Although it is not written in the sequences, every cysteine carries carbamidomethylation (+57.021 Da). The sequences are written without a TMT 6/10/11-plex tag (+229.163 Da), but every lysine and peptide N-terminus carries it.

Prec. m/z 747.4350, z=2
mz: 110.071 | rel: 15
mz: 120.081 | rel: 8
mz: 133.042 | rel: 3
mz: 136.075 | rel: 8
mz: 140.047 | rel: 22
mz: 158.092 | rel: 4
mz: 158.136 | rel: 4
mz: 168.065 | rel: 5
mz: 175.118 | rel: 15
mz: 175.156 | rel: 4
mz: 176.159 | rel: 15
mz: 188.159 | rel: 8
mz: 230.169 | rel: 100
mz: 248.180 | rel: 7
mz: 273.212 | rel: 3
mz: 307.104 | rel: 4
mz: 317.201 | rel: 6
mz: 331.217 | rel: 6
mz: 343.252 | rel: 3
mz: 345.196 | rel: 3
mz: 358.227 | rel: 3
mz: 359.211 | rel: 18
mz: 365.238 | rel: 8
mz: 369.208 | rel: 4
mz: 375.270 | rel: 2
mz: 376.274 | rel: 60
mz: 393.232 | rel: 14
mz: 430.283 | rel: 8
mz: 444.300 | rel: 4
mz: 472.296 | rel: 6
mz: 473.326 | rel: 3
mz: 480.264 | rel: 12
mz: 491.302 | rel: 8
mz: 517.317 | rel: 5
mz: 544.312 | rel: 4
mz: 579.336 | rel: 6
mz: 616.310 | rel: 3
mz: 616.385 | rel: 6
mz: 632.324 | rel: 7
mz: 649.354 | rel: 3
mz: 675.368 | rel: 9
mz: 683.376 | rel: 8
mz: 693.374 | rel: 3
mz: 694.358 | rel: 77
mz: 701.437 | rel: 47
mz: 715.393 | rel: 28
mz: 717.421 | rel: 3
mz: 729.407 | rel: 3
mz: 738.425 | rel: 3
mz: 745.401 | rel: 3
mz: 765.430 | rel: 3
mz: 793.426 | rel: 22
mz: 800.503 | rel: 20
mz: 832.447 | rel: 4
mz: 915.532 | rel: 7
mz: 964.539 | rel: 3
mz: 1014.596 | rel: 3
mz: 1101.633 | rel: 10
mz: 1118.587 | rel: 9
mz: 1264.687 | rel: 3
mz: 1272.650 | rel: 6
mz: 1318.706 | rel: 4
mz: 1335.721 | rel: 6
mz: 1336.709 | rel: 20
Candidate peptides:
1. YSVDVPLDK (confidence 99%)
Modifications: only the fixed ones
Formula: C63[13C]8H114N12[15N]2O20
Monoisotopic mass: 1492.8543 Da
Precursor mass error: +0.8 ppm
Bond coverage: 7 of 8
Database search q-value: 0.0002
Protein's organism: Nematostella vectensis
Observed mass: 1492.855 Da
Interpreted peaks:
mz: 110.071 | rel: 15 | ann: none
mz: 120.081 | rel: 8 | ann: none
mz: 133.042 | rel: 3 | ann: none
mz: 136.075 | rel: 8 | ann: immonium Y
mz: 140.047 | rel: 22 | ann: none
mz: 158.092 | rel: 4 | ann: none
mz: 158.136 | rel: 4 | ann: none
mz: 168.065 | rel: 5 | ann: none
mz: 175.118 | rel: 15 | ann: none
mz: 175.156 | rel: 4 | ann: none
mz: 176.159 | rel: 15 | ann: none
mz: 188.159 | rel: 8 | ann: none
mz: 230.169 | rel: 100 | ann: tag ion
mz: 248.180 | rel: 7 | ann: none
mz: 273.212 | rel: 3 | ann: none
mz: 307.104 | rel: 4 | ann: none
mz: 317.201 | rel: 6 | ann: none
mz: 331.217 | rel: 6 | ann: none
mz: 343.252 | rel: 3 | ann: none
mz: 345.196 | rel: 3 | ann: none
mz: 358.227 | rel: 3 | ann: none
mz: 359.211 | rel: 18 | ann: none
mz: 365.238 | rel: 8 | ann: a1
mz: 369.208 | rel: 4 | ann: none
mz: 375.270 | rel: 2 | ann: none
mz: 376.274 | rel: 60 | ann: y1
mz: 393.232 | rel: 14 | ann: b1
mz: 430.283 | rel: 8 | ann: none
mz: 444.300 | rel: 4 | ann: none
mz: 472.296 | rel: 6 | ann: none
mz: 473.326 | rel: 3 | ann: none
mz: 480.264 | rel: 12 | ann: b2
mz: 491.302 | rel: 8 | ann: y2
mz: 517.317 | rel: 5 | ann: none
mz: 544.312 | rel: 4 | ann: none
mz: 579.336 | rel: 6 | ann: b3
mz: 616.310 | rel: 3 | ann: none
mz: 616.385 | rel: 6 | ann: none
mz: 632.324 | rel: 7 | ann: none
mz: 649.354 | rel: 3 | ann: none
mz: 675.368 | rel: 9 | ann: none
mz: 683.376 | rel: 8 | ann: none
mz: 693.374 | rel: 3 | ann: none
mz: 694.358 | rel: 77 | ann: b4
mz: 701.437 | rel: 47 | ann: y4
mz: 715.393 | rel: 28 | ann: none
mz: 717.421 | rel: 3 | ann: none
mz: 729.407 | rel: 3 | ann: none
mz: 738.425 | rel: 3 | ann: prec-H2O(2+)
mz: 745.401 | rel: 3 | ann: none
mz: 765.430 | rel: 3 | ann: a5
mz: 793.426 | rel: 22 | ann: b5
mz: 800.503 | rel: 20 | ann: y5
mz: 832.447 | rel: 4 | ann: none
mz: 915.532 | rel: 7 | ann: y6
mz: 964.539 | rel: 3 | ann: none
mz: 1014.596 | rel: 3 | ann: y7
mz: 1101.633 | rel: 10 | ann: y8
mz: 1118.587 | rel: 9 | ann: b8
mz: 1264.687 | rel: 3 | ann: none
mz: 1272.650 | rel: 6 | ann: none
mz: 1318.706 | rel: 4 | ann: none
mz: 1335.721 | rel: 6 | ann: none
mz: 1336.709 | rel: 20 | ann: none

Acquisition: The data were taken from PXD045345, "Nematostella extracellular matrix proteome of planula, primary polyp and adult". The sample was taken from Nematostella vectensis. Recorded for this sample: material: decellularized mesoglea (extracellular matrix). The proteins were cleaved with trypsin. Spectra were acquired on Q Exactive.